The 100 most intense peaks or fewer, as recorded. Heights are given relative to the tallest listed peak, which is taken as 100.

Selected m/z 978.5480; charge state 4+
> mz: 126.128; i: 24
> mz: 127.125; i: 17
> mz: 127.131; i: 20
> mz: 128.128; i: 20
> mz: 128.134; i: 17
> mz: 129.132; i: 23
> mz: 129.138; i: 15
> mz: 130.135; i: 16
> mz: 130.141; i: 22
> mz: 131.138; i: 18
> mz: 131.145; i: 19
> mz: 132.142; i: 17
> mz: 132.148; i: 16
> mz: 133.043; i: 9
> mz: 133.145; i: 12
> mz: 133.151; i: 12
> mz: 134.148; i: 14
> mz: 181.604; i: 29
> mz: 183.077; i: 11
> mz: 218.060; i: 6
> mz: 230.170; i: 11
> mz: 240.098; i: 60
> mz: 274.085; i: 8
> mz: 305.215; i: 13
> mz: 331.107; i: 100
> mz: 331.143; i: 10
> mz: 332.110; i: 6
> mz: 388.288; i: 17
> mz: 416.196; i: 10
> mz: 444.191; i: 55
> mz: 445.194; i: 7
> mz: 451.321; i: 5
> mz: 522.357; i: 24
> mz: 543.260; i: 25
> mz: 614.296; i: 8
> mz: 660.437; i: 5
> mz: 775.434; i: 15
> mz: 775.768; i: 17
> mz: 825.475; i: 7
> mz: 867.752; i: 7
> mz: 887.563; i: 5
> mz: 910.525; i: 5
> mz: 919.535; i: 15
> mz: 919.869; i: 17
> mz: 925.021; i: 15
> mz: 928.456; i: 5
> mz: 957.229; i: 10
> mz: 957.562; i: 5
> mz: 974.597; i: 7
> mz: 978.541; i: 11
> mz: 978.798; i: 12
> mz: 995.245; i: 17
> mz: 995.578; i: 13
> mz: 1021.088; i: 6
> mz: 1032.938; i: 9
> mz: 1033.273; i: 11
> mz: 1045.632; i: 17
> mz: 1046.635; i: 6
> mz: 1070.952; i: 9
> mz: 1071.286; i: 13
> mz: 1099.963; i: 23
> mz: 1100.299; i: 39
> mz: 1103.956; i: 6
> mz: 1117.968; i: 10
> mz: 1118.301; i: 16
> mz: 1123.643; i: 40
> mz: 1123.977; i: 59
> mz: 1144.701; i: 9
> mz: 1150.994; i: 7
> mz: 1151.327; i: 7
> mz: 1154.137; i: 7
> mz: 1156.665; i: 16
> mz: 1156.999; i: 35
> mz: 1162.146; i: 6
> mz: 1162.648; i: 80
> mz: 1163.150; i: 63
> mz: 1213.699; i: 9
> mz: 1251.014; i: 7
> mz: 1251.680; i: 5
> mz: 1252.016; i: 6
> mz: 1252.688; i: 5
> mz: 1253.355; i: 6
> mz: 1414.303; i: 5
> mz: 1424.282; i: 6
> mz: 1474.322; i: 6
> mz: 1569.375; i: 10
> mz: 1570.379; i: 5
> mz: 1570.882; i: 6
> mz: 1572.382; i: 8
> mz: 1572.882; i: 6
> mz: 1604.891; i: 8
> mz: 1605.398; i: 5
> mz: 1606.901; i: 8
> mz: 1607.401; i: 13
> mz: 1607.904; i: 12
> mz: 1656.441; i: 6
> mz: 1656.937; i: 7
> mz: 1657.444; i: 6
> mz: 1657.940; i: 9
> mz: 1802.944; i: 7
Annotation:
* 451.32 = y1 +K(tmtpro)
* 522.36 = y2 +A
* 1021.09 = y13++
* 1162.65 = y16++ +PGE
* 775.43 = y16+++
* 919.54 = y17+++ +K(tmtpro)
* 957.23 = y18+++ +L
* 995.25 = y19+++ +N
* 1032.94 = y20+++ +L
* 1070.95 = y21+++ +N
* 1099.96 = y22+++ +S
* 1123.64 = y23+++ +A
* 1156.67 = y24+++ +V
* 274.09 = b2 +(ac)-AC(cam)
* 331.11 = b3 +G
* 444.19 = b4 +L
* 543.26 = b5 +V
* 614.30 = b6 +A
* 928.46 = b9 +SNL
* 1154.14 = y16-NH3++
* 416.20 = a4
* 978.54 = parent++++
* 218.06 = internal C(cam)G
* 331.14 = internal C(cam)GL
* 660.44 = internal NLK(tmtpro)
* 133.04 = imm. C(cam)
* 305.22 = cleaved tag
* 126.13 = tag reporter
* 127.13 = tag reporter
* 127.13 = tag reporter
* 128.13 = tag reporter
* 128.13 = tag reporter
* 129.13 = tag reporter
* 129.14 = tag reporter
* 130.14 = tag reporter
* 130.14 = tag reporter
* 131.14 = tag reporter
* 131.15 = tag reporter
* 132.14 = tag reporter
* 132.15 = tag reporter
* 133.15 = tag reporter
* 133.15 = tag reporter
* 134.15 = tag reporter
* 332.11 = b3 iso1
* 445.19 = b4 iso1
* 775.77 = y16+++ iso1
* 919.87 = y17+++ iso1
* 957.56 = y18+++ iso1
* 978.80 = parent++++ iso1
* 995.58 = y19+++ iso1
* 1033.27 = y20+++ iso1
* 1071.29 = y21+++ iso1
* 1100.30 = y22+++ iso1
* 1123.98 = y23+++ iso1
* 1157.00 = y24+++ iso1
* 1163.15 = y16++ iso1
Top hit: (ac)-AC(cam)GLVASNLNLK(tmtpro)PGEC(cam)LK(tmtpro)VRGEVASDAK(tmtpro)
P(correct): 99%
Modified residues: acetylation on the N-terminus, carbamidomethylation on C2, a TMTpro tag on K12, carbamidomethylation on C16, a TMTpro tag on K18 and a TMTpro tag on K28
Molecular formula: C150[13C]21H291N41[15N]6O51S2
Calculated monoisotopic mass: 3910.1590 Da
Matched intensity: 72%
Bond coverage: 14 of 27
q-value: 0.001
From protein: Galectin-1 (Lgals1, P16045)

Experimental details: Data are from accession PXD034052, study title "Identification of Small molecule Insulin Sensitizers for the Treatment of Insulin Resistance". The sample was taken from Mus musculus. Experimental condition: multiplex: pooled TMTpro-16plex channels of mixed experimental conditions. Digested with trypsin. Precursors were fragmented using HCD; instrument: Orbitrap Eclipse.